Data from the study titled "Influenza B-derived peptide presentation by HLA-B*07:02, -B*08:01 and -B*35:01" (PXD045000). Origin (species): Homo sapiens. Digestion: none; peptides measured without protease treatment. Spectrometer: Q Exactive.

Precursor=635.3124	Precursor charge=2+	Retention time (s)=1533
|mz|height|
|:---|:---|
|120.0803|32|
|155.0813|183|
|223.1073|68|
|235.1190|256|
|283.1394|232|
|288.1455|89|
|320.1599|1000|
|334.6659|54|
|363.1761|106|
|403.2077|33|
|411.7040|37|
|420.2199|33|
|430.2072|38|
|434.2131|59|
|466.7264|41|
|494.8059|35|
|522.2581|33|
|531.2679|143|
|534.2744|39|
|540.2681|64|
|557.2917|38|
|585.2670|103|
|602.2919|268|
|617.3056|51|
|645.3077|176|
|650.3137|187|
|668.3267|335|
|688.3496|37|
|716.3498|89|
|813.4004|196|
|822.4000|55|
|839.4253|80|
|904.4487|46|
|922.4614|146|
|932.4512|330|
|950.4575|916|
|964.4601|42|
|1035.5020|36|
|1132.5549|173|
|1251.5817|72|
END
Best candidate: HPAPHQPGQPGF (confidence 99%)
Elemental formula: C58H80N18O15
Precursor error: +4.1 ppm
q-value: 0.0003
From protein: Transducin-like enhancer protein 3 (TLE3, Q04726)
Protein positions: 7-18
Species: Homo sapiens
Order not fixed by the main ion series: P7-G8, G11-F12
Peak identities: 320.1599 = y3; 950.4575 = b9; 668.3267 = b6; 932.4512 = b9-H2O; 602.2919 = y6; 235.1190 = b2; 283.1394 = internal-QPG; 650.3137 = b6-H2O; 155.0813 = internal-PG; 645.3077 = internal-PHQPGQ; 1132.5549 = y11; 922.4614 = a9; 531.2679 = internal-PAPHQ; 363.1761 = internal-PHQ; 585.2670 = y6-NH3; 288.1455 = b3-H2O; 223.1073 = y2; 540.2681 = b5; 434.2131 = y8++; 822.4000 = b8; 334.6659 = b6++; 964.4601 = y9; 466.7264 = b9-H2O++; 430.2072 = y4-H2O; 411.7040 = b8++; 1035.5020 = y10; 522.2581 = b5-H2O; 403.2077 = b4; 120.0803 = immonium F